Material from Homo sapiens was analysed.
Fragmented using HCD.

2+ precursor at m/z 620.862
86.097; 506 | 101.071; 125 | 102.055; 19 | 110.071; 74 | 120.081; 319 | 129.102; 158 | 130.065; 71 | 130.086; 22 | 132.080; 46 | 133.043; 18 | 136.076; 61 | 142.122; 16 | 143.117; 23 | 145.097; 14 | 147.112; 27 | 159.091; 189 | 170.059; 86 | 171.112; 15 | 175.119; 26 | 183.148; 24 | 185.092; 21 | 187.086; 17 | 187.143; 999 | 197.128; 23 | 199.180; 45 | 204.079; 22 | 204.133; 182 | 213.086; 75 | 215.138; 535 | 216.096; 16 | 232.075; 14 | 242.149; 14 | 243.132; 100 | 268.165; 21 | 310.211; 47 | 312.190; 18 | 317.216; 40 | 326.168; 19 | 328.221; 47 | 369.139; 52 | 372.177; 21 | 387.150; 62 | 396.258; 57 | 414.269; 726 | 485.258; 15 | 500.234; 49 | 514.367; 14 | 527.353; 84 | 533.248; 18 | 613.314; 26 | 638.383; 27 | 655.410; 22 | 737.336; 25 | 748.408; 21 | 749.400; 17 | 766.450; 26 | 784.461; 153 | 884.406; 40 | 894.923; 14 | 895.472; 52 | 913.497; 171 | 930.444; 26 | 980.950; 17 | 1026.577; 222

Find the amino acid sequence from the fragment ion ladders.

Precursor neutral mass is 1239.709 Da (m/z 620.862, charge state 2+).

y ladder, read from the C-terminal end, beginning with water plus a proton (19.018):
y1 147.112: +128.094 = K
y2 204.133: +57.021 = G
y3 317.216: +113.083 = L/I
y4 414.269: +97.053 = P
y5 527.353: +113.084 = L/I
y6 655.410: +128.057 = Q
y7 784.461: +129.051 = E
y8 913.497: +129.036 = E
y9 1026.577: +113.080 = L/I
From the end of the y ladder to the whole peptide (MH+): 214.14 = a gap that could be L/I + T

b series (read from the N-terminus; start 1.007, a proton):
b2 215.138: +214.131 = a gap that could be L/I + T
b3 328.221: +113.083 = L/I

Result: {214.131}LEEQLPLGK, incomplete where a mass is shown. Leu and Ile weigh the same, so both are written L.

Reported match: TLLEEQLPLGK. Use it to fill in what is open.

214.131 Da is TL, whose residues add up to 214.132.
Calculated mass 1239.707 Da; observed 1239.709 Da.

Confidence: very high
Peak labels: L/I immonium 86.097; Q immonium 101.071; E immonium 102.055; y1-H2O 129.102; y1-NH3 130.086; internal LG-CO 143.117; y1 147.112; internal LG 171.112; a2 187.143; b2-H2O 197.128; y2 204.133; b2 215.138; internal QL 242.149; internal LE 243.132; internal PLG 268.165; b3-H2O 310.211; y3 317.216; b3 328.221; internal EEQ-H2O 369.139; internal LEE 372.177; internal EEQ 387.150; y4-H2O 396.258; y4 414.269; internal LLEE 485.258; internal LEEQ 500.234; y5 527.353; y6-NH3 638.383; y6 655.410; y7-H2O 766.450; y7 784.461; y8 913.497; y9 1026.577